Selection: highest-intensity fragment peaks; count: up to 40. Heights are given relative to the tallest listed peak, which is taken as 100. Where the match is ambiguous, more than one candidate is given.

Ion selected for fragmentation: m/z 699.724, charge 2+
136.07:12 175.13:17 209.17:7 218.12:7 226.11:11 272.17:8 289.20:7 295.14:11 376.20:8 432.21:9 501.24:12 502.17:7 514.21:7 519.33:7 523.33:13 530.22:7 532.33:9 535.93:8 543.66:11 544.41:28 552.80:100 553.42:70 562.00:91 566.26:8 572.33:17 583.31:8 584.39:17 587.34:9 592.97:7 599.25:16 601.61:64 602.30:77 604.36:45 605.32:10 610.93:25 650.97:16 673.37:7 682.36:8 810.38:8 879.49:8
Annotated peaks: nothing assigned
Candidates: no confident match

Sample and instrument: The sample is from Mus musculus. Instrument of acquisition: Orbitrap Fusion Lumos. MS2 resolution: low (0.5 m/z tolerance).